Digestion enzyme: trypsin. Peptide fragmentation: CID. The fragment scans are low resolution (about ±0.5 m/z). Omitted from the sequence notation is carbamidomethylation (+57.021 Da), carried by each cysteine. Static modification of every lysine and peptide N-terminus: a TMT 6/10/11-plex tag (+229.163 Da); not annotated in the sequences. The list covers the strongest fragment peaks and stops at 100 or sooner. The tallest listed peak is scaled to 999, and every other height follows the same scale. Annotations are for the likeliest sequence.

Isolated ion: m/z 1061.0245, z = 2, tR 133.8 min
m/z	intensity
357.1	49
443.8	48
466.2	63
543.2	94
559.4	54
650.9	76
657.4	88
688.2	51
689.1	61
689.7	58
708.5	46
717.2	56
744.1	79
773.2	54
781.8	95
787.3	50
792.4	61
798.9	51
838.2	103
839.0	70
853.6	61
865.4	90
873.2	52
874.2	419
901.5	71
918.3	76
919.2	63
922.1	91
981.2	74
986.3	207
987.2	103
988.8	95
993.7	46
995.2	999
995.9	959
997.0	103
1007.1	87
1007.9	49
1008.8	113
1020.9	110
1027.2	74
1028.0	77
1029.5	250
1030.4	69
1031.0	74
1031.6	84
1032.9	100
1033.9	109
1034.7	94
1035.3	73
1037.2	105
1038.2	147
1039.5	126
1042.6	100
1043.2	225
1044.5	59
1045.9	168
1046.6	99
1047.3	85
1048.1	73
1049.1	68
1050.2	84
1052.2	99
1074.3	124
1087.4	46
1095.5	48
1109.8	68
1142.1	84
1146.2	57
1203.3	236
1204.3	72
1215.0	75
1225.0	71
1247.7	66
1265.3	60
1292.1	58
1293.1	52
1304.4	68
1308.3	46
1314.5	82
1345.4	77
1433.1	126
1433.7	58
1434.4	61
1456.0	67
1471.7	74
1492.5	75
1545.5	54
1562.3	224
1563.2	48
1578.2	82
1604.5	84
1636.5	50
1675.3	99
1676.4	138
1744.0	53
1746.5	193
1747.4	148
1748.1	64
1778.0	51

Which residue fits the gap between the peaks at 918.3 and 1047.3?
Spacing 129.0 -> glutamate (E), residue mass 129.0.

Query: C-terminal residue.
Leucine or isoleucine (L/I)

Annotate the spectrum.
* 688.2 = y6
* 918.3 = y8
* 1047.3 = y9
* 443.8 = b2
* 543.2 = b3
* 1074.3 = b9
* 1203.3 = b10
* 1304.4 = b11
* 1562.3 = b13
* 1675.3 = b14
* 1746.5 = b15
* 986.3 = b8-NH3
* 1545.5 = b13-NH3
* 987.2 = b8-NH3 iso1
* 1204.3 = b10 iso1
* 1563.2 = b13 iso1
* 1747.4 = b15 iso1

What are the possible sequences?
* ITVNGDSSAETEELANEI	0.99

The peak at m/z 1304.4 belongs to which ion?
Peak m/z 1304.4 -> b11: the first 11 residues (ITVNGDSSAET), charge 1+.

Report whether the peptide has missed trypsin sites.
The peptide contains none.